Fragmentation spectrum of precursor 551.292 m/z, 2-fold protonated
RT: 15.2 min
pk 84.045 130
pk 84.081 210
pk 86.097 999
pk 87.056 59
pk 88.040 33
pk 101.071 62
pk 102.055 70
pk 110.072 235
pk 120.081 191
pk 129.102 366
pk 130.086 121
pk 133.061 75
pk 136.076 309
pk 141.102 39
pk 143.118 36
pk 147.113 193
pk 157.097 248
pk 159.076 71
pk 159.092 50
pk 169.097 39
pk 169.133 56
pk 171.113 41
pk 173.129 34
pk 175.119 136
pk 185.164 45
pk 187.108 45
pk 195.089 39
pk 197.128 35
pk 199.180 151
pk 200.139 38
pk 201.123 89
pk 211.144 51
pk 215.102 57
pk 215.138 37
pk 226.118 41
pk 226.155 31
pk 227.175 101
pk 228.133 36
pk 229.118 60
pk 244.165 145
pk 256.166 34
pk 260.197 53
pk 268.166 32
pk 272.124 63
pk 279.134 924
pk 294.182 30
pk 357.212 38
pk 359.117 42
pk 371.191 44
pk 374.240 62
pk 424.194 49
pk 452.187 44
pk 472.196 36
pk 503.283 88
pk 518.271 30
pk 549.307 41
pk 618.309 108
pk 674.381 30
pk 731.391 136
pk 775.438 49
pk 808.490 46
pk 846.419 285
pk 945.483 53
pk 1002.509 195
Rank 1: VGVDLDENLK (prob. 99%)
Mods: none | Elemental formula: C47H80N12O18 | Bonds covered: 9 of 9 | Protein match: Sodium/hydrogen exchanger 9 (SLC9A9, Q8IVB4) | Residues: 491-500 | Taxon: Homo sapiens | Precursor neutral mass: 1100.569 Da | Order taken from the database: none
Fragment assignments: 84.045 immonium E-H2O | 84.081 immonium K-NH3 | 86.097 immonium L/I | 87.056 immonium N | 88.040 immonium D | 102.055 immonium E | 129.102 a2+ | 130.086 y1-NH3+ | 147.113 y1+ | 157.097 b2+ | 187.108 int VD-CO | 200.139 int NL-CO | 201.123 int DL-CO | 215.102 int VD | 228.133 int NL | 229.118 int DL | 256.166 b3+ | 260.197 y2+ | 272.124 int GVD | 357.212 y3-NH3+ | 359.117 int DEN | 371.191 b4+ | 374.240 y3+ | 503.283 y4+ | 618.309 y5+ | 731.391 y6+ | 846.419 y7+ | 945.483 y8+ | 1002.509 y9+

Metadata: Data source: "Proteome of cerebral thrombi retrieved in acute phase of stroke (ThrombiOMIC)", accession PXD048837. Species: Homo sapiens. Conditions of this sample: material: cerebral thrombus; clinical group: acute ischemic stroke with large vessel occlusion; treatment: mechanical thrombectomy; extract: gel portion 130-40 kDa, in-gel tryptic digest. Proteins were subjected to digestion with trypsin. Acquired on Q Exactive with HCD.